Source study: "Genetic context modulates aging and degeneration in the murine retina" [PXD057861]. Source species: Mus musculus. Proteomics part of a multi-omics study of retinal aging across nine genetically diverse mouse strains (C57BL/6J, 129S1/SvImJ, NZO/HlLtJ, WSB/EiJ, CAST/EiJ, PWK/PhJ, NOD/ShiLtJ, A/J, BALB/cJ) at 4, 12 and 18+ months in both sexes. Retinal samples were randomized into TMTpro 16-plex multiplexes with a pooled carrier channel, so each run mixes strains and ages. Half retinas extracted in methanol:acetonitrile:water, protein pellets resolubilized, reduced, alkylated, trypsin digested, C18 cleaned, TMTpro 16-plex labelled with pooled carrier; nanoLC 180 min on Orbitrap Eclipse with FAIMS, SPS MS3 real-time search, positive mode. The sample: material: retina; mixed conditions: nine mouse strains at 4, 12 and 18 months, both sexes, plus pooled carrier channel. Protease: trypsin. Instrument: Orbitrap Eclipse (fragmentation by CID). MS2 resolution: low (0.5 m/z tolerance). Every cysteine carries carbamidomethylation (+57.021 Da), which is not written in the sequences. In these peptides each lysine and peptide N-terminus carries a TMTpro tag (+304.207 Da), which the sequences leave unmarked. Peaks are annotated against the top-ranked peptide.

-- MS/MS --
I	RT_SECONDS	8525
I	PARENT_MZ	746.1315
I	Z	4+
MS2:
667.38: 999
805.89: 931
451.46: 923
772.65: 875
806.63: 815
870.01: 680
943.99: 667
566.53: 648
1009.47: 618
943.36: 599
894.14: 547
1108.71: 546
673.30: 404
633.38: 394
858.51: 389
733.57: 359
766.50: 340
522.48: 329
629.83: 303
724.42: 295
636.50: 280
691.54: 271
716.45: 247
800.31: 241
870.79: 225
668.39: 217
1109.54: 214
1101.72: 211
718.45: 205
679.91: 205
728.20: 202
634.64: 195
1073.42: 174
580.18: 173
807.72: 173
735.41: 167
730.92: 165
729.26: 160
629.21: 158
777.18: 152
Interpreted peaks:
* 451.46 = y1 +K
* 566.53 = y2 +D
* 667.38 = y3 +T
* 766.50 = y4 +V
* 691.54 = b9++
* 805.89 = b11++ +LD
* 870.01 = b12++ +E
* 943.36 = b13++ +F
* 1009.47 = b14++ +M
* 1073.42 = b15++ +Q
* 1108.71 = b16++ +A
* 735.41 = y10-H2O++
* 718.45 = a4
* 668.39 = y3 M+1
Ranked matches:
* VRGEEYDDLLDEFMQAVTDK | high, 99%
Mods: only the fixed ones
Molecular formula: C118[13C]14H207N27[15N]4O44S
Theoretical neutral mass: 2980.4985 Da
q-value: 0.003
Source protein: NADP-dependent malic enzyme, mitochondrial (Me3, Q8BMF3)
Protein positions: 251-270
Precursor neutral mass: 2980.497 Da